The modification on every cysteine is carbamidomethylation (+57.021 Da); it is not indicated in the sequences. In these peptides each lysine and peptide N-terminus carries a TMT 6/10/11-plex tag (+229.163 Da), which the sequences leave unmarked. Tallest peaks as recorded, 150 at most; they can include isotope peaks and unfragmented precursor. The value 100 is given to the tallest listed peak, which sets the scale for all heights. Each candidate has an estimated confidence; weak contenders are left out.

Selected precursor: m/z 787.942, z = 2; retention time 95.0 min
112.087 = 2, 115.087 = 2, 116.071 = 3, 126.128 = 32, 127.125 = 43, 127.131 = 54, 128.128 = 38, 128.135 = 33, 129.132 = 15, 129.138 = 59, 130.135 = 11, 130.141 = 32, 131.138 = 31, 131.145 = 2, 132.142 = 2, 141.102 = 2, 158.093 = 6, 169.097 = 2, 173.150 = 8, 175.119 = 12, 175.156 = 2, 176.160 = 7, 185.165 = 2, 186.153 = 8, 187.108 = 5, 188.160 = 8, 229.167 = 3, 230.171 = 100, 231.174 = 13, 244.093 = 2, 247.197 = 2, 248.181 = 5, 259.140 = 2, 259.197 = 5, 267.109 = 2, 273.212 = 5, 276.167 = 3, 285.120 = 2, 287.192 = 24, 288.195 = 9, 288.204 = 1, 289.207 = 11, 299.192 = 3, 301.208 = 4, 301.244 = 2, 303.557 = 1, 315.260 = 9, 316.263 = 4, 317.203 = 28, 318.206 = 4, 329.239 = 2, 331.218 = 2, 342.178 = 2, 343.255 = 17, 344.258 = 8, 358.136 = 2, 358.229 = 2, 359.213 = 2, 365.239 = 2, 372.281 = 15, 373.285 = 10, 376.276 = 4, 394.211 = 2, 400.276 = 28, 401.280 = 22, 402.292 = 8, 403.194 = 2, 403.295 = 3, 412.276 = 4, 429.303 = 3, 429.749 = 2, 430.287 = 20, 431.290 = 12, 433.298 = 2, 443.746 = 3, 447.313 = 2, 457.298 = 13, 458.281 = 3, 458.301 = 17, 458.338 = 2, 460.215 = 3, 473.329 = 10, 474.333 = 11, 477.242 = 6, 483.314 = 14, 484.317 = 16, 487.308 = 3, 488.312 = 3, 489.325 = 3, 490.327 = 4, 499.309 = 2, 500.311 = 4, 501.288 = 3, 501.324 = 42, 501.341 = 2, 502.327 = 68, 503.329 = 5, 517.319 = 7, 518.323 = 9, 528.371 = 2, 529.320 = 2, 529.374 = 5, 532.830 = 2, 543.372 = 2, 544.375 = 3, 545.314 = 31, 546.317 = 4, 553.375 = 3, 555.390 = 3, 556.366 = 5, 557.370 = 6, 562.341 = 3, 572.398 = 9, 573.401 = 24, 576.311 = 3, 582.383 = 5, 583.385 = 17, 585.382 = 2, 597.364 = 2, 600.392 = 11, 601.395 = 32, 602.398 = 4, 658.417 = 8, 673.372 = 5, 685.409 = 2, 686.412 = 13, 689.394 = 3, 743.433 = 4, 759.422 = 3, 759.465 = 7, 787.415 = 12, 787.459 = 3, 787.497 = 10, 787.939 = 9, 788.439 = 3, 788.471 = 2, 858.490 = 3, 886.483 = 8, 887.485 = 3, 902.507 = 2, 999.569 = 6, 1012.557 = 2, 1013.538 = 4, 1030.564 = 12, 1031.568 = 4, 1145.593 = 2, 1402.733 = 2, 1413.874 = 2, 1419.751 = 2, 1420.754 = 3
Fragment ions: 230.171 = cleaved tag | 129.138 = tag reporter | 127.131 = tag reporter | 127.125 = tag reporter | 128.128 = tag reporter | 128.135 = tag reporter | 130.141 = tag reporter | 126.128 = tag reporter | 131.138 = tag reporter | 545.314 = b3 | 317.203 = b1 | 430.287 = b2 | 129.132 = tag reporter | 231.174 = cleaved tag+i | 175.119 = y1 | 1030.564 = y10 | 431.290 = b2+i | 130.135 = tag reporter | 289.207 = a1 | 787.939 = parent^2 | 402.292 = a2 | 886.483 = b6 | 517.319 = a3 | 158.093 = y1-17 | 477.242 = y5 | 999.569 = b7 | 673.372 = b4 | 412.276 = b2-18 | 546.317 = b3+i | 318.206 = b1+i | 1013.538 = y10-17 | 1031.568 = y10+i | 689.394 = y7 | 576.311 = y6 | 858.490 = a6 | 788.439 = parent^2+i | 460.215 = y5-17 | 276.167 = y2 | 403.295 = a2+i | 887.485 = b6+i | 902.507 = y9 | 1145.593 = y11 | 131.145 = tag reporter | 259.140 = y2-17 | 1012.557 = y10-18 | 342.178 = int. QNV | 112.087 = Imm-R-17 | 132.142 = tag reporter+i | 403.194 = y4-17 | 358.136 = int. DQN
Candidate peptides:
  SIDQNVLVGGSTR (99%)
Modifications: only the fixed ones | Monoisotopic mass: 1573.8627 Da | Intensity explained: 50% | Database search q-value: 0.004 | Protein match: Chaperone protein dnaK (dnaK, Q4G366) | Residues: 327-339 | Precursor neutral mass: 1573.869 Da | Specificity: one end was not made by the enzyme | Order not shown by the fragments: N5-V6, G9-S11

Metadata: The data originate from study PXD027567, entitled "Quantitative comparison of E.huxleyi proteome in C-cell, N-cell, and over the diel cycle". Sample from Emiliania huxleyi. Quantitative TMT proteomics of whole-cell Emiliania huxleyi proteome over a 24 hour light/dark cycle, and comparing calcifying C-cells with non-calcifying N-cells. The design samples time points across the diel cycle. Digested with trypsin. Instrument: Q Exactive HF; fragmentation: HCD.